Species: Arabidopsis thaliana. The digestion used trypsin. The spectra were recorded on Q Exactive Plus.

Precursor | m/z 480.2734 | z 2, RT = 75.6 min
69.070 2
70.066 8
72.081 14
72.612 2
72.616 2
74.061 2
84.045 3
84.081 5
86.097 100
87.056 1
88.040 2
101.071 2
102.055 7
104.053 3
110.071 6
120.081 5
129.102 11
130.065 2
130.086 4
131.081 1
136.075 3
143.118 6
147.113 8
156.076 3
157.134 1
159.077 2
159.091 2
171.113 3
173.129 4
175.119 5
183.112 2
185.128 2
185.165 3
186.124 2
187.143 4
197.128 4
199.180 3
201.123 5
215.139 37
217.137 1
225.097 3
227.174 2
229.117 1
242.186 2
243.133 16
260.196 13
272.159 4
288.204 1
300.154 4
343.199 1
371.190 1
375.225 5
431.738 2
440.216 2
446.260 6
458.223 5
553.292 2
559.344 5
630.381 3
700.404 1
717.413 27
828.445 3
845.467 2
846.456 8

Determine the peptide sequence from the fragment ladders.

With m/z 480.2734 and charge 2+, the precursor has a neutral mass of 958.532 Da.

The y series is read from the C-terminus and starts from water plus a proton (19.018):
y1 147.113: +128.095 = K
y2 260.196: +113.083 = L/I
y3 375.225: +115.029 = D
y4 446.260: +71.035 = A
y5 559.344: +113.084 = L/I
y6 630.381: +71.037 = A
y7 717.413: +87.032 = S
y8 846.456: +129.043 = E
The last y ion falls 113.08 short of MH+, which corresponds to L/I

Match: LESALADLK, calculated mass 958.534 Da. Note that the steps do not separate L from I.

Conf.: high, 99%
Identified fragments:
147.113  y1
260.196  y2
375.225  y3
446.260  y4
559.344  y5
630.381  y6
717.413  y7
846.456  y8
243.133  b2
129.102  y1-H2O
130.086  y1-NH3
242.186  y2-H2O
828.445  y8-H2O
215.139  a2
131.081  int(SA-CO)
157.134  int(AL-CO)
159.077  int(SA)
185.128  int(AL)
201.123  int(DL-CO)
229.117  int(DL)
272.159  int(SAL)
300.154  int(LAD)
343.199  int(SALA)
371.190  int(ALAD)
84.045  immonium E-H2O
84.081  immonium K-NH3
86.097  immonium L/I
88.040  immonium D
102.055  immonium E